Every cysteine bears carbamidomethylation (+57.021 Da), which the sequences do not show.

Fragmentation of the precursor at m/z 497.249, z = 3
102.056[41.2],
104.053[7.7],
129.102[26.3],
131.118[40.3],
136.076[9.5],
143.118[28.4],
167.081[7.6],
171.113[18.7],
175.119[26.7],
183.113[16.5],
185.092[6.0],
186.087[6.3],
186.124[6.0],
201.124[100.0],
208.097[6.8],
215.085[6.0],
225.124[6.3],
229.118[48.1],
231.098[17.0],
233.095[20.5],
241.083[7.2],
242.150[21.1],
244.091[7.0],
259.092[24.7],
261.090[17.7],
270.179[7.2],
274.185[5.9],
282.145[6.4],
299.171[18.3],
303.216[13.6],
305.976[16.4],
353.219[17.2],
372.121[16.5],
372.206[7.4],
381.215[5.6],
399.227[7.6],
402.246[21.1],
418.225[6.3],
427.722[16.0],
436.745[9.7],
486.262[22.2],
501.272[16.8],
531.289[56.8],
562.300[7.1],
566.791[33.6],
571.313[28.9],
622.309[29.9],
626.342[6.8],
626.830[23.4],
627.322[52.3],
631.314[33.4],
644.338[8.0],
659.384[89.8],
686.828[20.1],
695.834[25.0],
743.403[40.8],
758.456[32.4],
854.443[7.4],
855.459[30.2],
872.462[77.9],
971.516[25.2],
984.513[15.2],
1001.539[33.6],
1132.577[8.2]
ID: VEEMENVKEQVR
Confidence: 0.99
Other candidates: none close
Share of listed intensity explained: 52%
Annotated peaks: 175.12 -> y1, 274.19 -> y2, 402.25 -> y3, 531.29 -> y4, 659.38 -> y5, 758.46 -> y6, 1001.54 -> y8, 501.27 -> y8²⁺, 1132.58 -> y9, 566.79 -> y9²⁺, 631.31 -> y10²⁺, 695.83 -> y11²⁺, 229.12 -> b2, 984.51 -> y8-NH3, 622.31 -> y10-H2O²⁺, 686.83 -> y11-H2O²⁺, 201.12 -> a2, 231.10 -> int. EE-CO, 233.10 -> int. EM-CO, 241.08 -> int. EE-H2O, 244.09 -> int. EN, 259.09 -> int. EE, 261.09 -> int. EM, 102.06 -> immonium E, 104.05 -> immonium M

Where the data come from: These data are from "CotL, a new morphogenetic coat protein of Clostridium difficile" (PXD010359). Origin (species): Clostridioides difficile 630. Recorded for this sample: strain: 630; material: spores; extract: total spore proteins, urea 8 M. Proteolysis was carried out with trypsin. Fragmentation: HCD; instrument: Q Exactive HF.